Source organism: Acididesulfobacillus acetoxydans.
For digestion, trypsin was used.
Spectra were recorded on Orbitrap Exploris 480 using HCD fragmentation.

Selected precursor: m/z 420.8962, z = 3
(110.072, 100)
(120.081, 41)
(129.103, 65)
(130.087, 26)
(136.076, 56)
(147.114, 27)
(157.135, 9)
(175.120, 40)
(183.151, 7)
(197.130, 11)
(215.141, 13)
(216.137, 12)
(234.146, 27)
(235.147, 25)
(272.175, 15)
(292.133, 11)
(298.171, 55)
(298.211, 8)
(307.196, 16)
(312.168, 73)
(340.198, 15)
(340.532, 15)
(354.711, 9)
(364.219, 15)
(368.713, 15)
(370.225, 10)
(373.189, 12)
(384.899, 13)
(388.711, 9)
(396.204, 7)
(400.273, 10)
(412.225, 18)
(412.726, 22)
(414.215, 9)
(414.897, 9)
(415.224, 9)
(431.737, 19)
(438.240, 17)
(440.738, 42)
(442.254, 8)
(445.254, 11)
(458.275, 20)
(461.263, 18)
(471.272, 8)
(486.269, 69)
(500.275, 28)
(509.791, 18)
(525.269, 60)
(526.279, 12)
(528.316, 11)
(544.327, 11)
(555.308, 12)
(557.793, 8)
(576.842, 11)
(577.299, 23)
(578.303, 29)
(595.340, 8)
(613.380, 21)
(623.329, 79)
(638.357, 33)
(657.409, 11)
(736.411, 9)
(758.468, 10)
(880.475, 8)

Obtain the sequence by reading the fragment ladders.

At charge 3+, a precursor m/z of 420.8962 gives a neutral mass of 1259.667 Da.

y-ion series, C-terminus onward, starting at 19.018 (water plus a proton):
y1 147.114: +128.096 = K
y2 234.146: +87.032 = S
y4 438.240: +204.094 = a gap that may be F + G (this step gives no order)
y5 525.269: +87.029 = S
y6 638.357: +113.088 = L/I
Subtract the last y ion from the whole peptide (MH+): 622.32 = unidentified residues

b ions, from the N-terminus, starting at a proton (1.007):
b 373.189: +372.182 = unidentified residues
b 486.269: +113.080 = L/I
b 623.329: +137.060 = H
b 736.411: +113.082 = L/I
b 880.475: +144.064 = a gap that may be G + S (this step gives no order)
What is left from the last b ion to MH+ less water: 362.19 = unidentified residues

The complement of y 438.240 lies 57.03 from b 880.475: G
The complement of y 234.146 lies 147.06 from b 880.475: F

What the steps support is (372.182 Da)LHLSGFSK; they leave the rest open. L is written for L/I.

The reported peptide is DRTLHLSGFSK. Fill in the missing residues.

372.182 Da is DRT, whose residues add up to 372.176.
The peptide's calculated mass is 1259.662 Da.

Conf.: 0.99
Annotation:
110.072  imm H
120.081  imm F
129.103  y1-H2O
130.087  y1-NH3
147.114  y1
197.130  TL-H2O internal
215.141  TL internal
216.137  y2-H2O
234.146  y2
292.133  SGF internal
312.168  b5^2+
368.713  b6^2+
373.189  b3
412.225  b7^2+
414.897  parent-H2O^3+
415.224  parent-NH3^3+
431.737  b8-H2O^2+
438.240  y4
440.738  b8^2+
458.275  a4
486.269  b4
525.269  y5
557.793  b10^2+
623.329  b5
638.357  y6
736.411  b6
880.475  b8